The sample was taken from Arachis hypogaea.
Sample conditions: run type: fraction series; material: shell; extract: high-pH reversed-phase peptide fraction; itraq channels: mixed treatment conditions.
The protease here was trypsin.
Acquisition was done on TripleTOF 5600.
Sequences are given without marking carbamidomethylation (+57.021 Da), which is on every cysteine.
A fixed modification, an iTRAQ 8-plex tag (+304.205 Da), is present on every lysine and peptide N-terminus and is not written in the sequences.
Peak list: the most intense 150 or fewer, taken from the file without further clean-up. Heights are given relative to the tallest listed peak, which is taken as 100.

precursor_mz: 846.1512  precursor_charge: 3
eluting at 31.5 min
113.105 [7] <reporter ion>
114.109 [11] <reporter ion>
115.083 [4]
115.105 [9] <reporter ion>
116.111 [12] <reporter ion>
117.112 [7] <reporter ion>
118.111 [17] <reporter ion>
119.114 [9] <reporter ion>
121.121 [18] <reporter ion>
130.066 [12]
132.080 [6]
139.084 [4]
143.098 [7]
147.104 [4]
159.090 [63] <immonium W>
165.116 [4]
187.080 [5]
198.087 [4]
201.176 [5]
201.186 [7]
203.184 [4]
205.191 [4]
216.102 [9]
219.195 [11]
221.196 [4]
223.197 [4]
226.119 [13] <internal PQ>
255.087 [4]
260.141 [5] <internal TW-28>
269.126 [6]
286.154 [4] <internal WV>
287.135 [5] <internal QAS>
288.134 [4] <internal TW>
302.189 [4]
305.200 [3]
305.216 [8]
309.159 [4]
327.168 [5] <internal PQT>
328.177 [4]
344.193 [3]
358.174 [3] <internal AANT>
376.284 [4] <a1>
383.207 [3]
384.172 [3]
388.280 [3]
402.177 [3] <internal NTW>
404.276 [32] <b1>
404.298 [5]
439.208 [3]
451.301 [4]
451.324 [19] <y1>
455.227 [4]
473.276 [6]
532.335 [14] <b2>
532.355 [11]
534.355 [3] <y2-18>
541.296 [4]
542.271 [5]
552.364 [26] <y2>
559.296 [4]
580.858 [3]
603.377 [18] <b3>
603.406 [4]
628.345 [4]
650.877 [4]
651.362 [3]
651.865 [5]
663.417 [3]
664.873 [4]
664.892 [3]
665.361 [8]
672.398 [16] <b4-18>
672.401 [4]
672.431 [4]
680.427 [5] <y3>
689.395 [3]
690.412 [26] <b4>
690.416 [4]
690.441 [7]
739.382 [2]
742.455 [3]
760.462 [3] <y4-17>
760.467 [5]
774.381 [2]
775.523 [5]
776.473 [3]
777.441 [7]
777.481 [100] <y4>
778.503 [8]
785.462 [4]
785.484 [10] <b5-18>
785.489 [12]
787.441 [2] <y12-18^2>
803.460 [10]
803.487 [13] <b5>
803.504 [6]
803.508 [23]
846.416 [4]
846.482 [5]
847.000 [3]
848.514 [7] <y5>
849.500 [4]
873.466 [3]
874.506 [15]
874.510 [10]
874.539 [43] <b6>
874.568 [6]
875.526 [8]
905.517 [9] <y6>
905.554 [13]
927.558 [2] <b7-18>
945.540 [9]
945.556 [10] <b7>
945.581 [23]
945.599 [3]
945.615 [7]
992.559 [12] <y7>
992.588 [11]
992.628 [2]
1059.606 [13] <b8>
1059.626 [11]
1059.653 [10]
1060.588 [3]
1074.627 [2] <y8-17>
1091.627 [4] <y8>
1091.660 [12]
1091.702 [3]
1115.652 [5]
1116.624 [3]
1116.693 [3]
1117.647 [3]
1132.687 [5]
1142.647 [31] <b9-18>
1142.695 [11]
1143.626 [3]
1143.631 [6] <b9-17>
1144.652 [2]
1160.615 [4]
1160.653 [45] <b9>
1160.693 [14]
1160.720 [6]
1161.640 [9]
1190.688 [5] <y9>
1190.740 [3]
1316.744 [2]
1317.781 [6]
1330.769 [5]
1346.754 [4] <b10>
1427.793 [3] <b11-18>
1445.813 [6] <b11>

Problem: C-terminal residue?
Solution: That is lysine (K).

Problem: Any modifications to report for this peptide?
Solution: No, nothing to report.

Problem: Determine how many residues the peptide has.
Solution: Length: 19 residues.

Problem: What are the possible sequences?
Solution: VQASIAANTWVVSGAPQTK (0.99)

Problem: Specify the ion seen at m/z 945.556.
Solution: Peak at m/z 945.556, assigned b7: the first 7 residues (VQASIAA), charge 1+.